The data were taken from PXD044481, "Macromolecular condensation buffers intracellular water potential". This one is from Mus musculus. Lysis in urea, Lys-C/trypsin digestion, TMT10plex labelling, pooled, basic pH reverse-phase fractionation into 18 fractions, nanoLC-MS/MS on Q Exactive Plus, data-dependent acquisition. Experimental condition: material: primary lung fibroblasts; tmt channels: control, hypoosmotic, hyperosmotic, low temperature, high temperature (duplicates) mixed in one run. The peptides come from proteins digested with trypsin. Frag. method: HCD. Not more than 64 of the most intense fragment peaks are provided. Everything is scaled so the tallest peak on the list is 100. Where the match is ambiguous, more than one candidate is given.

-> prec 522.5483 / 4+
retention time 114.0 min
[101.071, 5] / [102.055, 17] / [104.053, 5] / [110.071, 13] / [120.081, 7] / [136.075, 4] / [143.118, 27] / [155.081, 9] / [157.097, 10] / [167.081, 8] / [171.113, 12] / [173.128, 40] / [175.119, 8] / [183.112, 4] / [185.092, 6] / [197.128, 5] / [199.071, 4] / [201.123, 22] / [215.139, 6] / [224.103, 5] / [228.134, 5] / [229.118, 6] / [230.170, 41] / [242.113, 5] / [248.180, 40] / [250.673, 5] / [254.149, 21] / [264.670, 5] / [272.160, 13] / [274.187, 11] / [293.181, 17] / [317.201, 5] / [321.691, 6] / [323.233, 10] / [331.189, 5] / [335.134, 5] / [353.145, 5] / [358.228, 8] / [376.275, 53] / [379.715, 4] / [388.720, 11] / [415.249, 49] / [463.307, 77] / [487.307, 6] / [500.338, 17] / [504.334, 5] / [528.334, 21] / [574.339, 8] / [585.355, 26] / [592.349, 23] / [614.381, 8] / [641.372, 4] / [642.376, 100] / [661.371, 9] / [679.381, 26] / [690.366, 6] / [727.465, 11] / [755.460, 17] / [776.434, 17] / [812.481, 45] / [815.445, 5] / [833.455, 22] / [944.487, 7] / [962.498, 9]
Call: (tmt)-GAGIGGLGITVEGPSESK(tmt)
Est. probability: 99%
Modified residues: a TMT 6/10/11-plex tag on the N-terminus and a TMT 6/10/11-plex tag on K18 | Formula: C85[13C]8H157N21[15N]2O30 | Cleavages seen: 14 of 17 | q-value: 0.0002 | Source protein: Filamin-B (Flnb, Q80X90) | Residues: 1355-1372 | Precursor neutral mass: 2086.164 Da | Residues the ladder does not order: G1-A2, I9-V11
Fragment assignments:
102.055  Imm-E
143.118  internal GI-CO
155.081  internal GP
157.097  internal PS-CO
167.081  internal PS-H2O
171.113  internal GI
173.128  internal TV-CO
183.112  internal TV-H2O
185.092  internal PS
197.128  internal IT-H2O
201.123  internal TV
215.139  internal IT
224.103  internal GPS-H2O
228.134  internal GIG
229.118  internal VE
230.170  cleaved tag
242.113  internal GPS
254.149  internal GIT-H2O
272.160  internal GIT
331.189  y(4)-H2O++
358.228  b(2)
376.275  y(1)
379.715  y(5)-H2O++
388.720  y(5)++
415.249  b(3)
463.307  y(2)
500.338  a(4)
528.334  b(4)
574.339  y(3)-H2O
585.355  b(5)
592.349  y(3)
614.381  a(6)
642.376  b(6)
661.371  y(4)-H2O
679.381  y(4)
727.465  a(7)
755.460  b(7)
776.434  y(5)
812.481  b(8)
815.445  y(6)-H2O
833.455  y(6)
944.487  y(7)-H2O
962.498  y(7)